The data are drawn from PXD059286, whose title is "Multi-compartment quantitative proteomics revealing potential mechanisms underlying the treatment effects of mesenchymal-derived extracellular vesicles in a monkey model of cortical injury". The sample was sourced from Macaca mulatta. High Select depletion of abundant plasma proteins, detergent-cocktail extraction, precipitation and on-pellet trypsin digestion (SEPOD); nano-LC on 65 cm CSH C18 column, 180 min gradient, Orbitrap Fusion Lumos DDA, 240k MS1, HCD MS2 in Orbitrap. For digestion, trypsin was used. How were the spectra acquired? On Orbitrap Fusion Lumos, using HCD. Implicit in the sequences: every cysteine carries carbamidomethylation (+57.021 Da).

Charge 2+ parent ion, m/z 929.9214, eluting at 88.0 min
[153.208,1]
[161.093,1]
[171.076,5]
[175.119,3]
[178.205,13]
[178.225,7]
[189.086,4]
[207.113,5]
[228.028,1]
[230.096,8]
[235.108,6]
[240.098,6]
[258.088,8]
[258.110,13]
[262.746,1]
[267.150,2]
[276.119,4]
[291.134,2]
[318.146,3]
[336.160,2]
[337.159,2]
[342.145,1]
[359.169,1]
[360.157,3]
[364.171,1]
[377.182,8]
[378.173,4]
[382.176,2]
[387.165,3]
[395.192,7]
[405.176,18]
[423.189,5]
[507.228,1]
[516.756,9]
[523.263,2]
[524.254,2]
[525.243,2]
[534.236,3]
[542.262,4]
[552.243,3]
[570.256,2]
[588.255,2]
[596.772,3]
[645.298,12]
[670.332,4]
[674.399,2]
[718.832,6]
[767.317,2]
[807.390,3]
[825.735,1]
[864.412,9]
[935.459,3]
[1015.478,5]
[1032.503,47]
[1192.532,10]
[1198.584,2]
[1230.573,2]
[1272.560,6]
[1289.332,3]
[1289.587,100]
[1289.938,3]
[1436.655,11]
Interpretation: STSFFPCPAGHFNSFR (prob. 0.99)
Modifications: only the fixed ones | Theoretical neutral mass: 1857.8257 Da | Backbone bonds with an ion: 11 of 15
What each peak is: [(175.12, "y1"), (523.26, "y4"), (670.33, "y5"), (807.39, "y6"), (864.41, "y7"), (1032.50, "y9"), (516.76, "y9²⁺"), (1192.53, "y10"), (596.77, "y10²⁺"), (1289.59, "y11"), (645.30, "y11²⁺"), (1436.66, "y12"), (718.83, "y12²⁺"), (189.09, "b2"), (276.12, "b3"), (423.19, "b4"), (570.26, "b5"), (1015.48, "y9-NH3"), (588.26, "y10-NH3²⁺"), (1272.56, "y11-NH3"), (171.08, "b2-H2O"), (258.11, "b3-H2O"), (405.18, "b4-H2O"), (552.24, "b5-H2O"), (161.09, "a2"), (395.19, "a4"), (542.26, "a5"), (207.11, "int. SF-CO"), (235.11, "int. SF"), (382.18, "int. SFF")]